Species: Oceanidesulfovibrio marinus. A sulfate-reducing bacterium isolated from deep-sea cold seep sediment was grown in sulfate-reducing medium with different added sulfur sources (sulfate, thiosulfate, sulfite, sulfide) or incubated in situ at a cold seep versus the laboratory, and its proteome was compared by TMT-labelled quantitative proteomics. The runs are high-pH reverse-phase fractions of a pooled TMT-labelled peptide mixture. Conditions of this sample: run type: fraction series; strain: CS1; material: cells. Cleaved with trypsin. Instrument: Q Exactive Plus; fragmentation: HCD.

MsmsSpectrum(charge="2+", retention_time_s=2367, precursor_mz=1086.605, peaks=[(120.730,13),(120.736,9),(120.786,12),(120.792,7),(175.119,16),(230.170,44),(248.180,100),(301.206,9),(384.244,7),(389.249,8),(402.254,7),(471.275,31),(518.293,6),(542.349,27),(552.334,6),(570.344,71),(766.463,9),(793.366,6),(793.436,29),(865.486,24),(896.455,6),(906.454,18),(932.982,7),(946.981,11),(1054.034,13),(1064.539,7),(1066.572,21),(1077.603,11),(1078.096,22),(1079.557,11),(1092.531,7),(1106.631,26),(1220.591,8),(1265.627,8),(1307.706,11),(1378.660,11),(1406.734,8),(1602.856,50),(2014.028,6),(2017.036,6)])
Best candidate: (+229.16)-PGSVPVGQDQLPHLELTR (secure, 99%)
Mods: a TMT 6/10/11-plex tag on the N-terminus; Bond coverage: 9 of 17; Source protein: Tryptophan--tRNA ligase (trpS, A0A6P1ZBC1); Organism: Oceanidesulfovibrio marinus; Measured neutral mass: 2171.195 Da
Fragment matches: 570.344 [b4], 1602.856 [y14], 230.170 [intact tag], 471.275 [b3], 542.349 [a4], 1106.631 [y9], 865.486 [y7], 1078.096 [precursor-NH3(2+)], 1066.572 [b9], 175.119 [y1], 1077.603 [precursor-H2O(2+)], 1307.706 [b11], 766.463 [b6], 389.249 [y3], 1406.734 [y12], 384.244 [b2], 552.334 [b4-H2O], 518.293 [y4]